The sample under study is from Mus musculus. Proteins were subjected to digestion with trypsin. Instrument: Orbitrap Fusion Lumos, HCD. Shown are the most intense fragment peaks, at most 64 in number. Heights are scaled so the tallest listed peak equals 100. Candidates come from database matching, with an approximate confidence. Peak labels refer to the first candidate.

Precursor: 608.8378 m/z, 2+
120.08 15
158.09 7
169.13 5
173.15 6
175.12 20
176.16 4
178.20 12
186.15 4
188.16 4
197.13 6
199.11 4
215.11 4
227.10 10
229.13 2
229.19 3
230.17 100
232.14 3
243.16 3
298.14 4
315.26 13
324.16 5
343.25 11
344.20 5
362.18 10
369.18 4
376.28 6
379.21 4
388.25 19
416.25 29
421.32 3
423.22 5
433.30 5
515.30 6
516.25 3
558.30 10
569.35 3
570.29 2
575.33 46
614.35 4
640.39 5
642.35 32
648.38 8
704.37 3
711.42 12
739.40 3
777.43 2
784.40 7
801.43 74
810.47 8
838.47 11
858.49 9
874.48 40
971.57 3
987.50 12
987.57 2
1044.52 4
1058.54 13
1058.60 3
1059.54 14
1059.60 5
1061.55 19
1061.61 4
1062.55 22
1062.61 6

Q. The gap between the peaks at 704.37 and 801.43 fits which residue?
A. Delta = 97.06; match: proline (P) (residue mass 97.05).

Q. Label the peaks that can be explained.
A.
mz,ion
120.08,immonium F
158.09,y1-NH3
169.13,PV-CO internal
175.12,y1
197.13,PV internal
199.11,PE-CO internal
215.11,y2-NH3
227.10,PE internal
230.17,tag ion
232.14,y2
324.16,PEP internal
344.20,PVF internal
362.18,y3-NH3
379.21,y3
388.25,a1
416.25,b1
423.22,PEPV internal
558.30,y5-NH3
570.29,PEPVF internal
575.33,y5
614.35,a3
642.35,b3
704.37,y6
739.40,b4
784.40,y7-NH3
801.43,y7
810.47,a5
838.47,b5

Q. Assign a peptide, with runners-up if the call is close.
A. (+229.16)-WPEPVFGR (prob. 99%)
Likely interfering peptide: (+229.16)-LPEAAFLAR (2+), giving b3 569.35, b4 640.39, y6 648.38, b5 711.42, y7 777.43, b6 858.49, y8 874.48, b7 971.57